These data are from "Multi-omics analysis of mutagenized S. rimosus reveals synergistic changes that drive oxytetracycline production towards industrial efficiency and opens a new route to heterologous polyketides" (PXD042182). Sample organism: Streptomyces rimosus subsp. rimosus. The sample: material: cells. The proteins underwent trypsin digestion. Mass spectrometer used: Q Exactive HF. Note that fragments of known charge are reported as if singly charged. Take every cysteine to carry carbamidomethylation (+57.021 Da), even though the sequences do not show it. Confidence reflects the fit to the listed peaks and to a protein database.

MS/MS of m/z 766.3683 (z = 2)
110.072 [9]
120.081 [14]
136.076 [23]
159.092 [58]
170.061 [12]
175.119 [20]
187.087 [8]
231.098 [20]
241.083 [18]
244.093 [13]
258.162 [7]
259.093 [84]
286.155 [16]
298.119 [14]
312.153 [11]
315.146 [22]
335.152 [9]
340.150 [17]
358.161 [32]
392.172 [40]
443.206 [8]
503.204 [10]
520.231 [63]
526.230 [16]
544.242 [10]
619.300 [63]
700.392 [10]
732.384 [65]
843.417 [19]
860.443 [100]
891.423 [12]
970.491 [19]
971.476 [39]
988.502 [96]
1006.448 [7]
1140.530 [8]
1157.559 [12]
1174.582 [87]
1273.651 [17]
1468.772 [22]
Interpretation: EEVWQQLVQGCR - firm, 99%
Mods: only the fixed ones; Elemental formula: C65H102N20O21S; Calculated monoisotopic mass: 1530.7249 Da; Error: -1.9 ppm; Intensity explained: 84%; Bonds covered: 10 of 11; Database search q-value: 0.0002; Protein: Glucose-6-phosphate 1-dehydrogenase (zwf, A0ABY3ZA83); Organism: Streptomyces rimosus; Precursor neutral mass: 1530.722 Da; Residues the ladder does not order: none
Ions assigned:
mz,ion
159.092,imm W
175.119,y1+
231.098,a2+
241.083,b2-H2O+
258.162,int(VW-CO)
259.093,b2+
286.155,int(VW)
315.146,int(WQ)
335.152,y2+
340.150,b3-H2O+
358.161,b3+
392.172,y3+
443.206,int(WQQ)
503.204,y4-NH3+
520.231,y4+
526.230,b4-H2O+
544.242,b4+
619.300,y5+
732.384,y6+
843.417,y7-NH3+
860.443,y7+
971.476,y8-NH3+
988.502,y8+
1157.559,y9-NH3+
1174.582,y9+
1273.651,y10+